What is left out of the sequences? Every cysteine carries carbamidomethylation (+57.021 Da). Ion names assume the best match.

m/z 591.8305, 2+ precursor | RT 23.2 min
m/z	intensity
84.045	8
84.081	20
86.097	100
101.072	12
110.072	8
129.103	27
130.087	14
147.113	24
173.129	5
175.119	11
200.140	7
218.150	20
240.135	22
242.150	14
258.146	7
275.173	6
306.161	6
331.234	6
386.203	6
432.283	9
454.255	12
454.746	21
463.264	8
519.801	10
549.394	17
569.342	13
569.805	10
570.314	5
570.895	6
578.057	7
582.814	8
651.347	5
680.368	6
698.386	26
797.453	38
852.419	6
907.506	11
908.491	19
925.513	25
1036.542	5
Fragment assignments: 84.045 -> imm(E-H2O), 84.081 -> imm(K-NH3), 86.097 -> imm(L/I), 101.072 -> imm(Q), 110.072 -> imm(H), 129.103 -> y1-H2O+, 130.087 -> y1-NH3+, 147.113 -> y1+, 200.140 -> y2-H2O+, 218.150 -> y2+, 240.135 -> b3-H2O+, 242.150 -> internal-LQ, 258.146 -> b3+, 331.234 -> y3+, 386.203 -> b4+, 432.283 -> y4+, 454.255 -> y8-H2O++, 454.746 -> y8-NH3++, 463.264 -> y8++, 519.801 -> y9++, 569.342 -> y5+, 680.368 -> y6-H2O+, 698.386 -> y6+, 797.453 -> y7+, 852.419 -> b8+, 907.506 -> y8-H2O+, 908.491 -> y8-NH3+, 925.513 -> y8+, 1036.542 -> b10+
First choice: GSLQVEHTIAK
P(correct): 99%
Share of listed intensity explained: 85% | Bond coverage: 9 of 10 | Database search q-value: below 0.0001

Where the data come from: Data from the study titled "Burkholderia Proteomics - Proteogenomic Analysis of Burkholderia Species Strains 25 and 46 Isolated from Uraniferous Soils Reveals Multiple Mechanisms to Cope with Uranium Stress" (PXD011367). The sample material stems from Burkholderia sp. H5.7(2011). Sample conditions: strain: SRS-46; genome: SAMN08567954; material: cells; treatment: untreated (no uranium); dose: 0 µM uranium; time: 1 day; medium: 4 M medium with 0.04% yeast extract. The peptides result from digestion with trypsin. Which instrument? Q Exactive.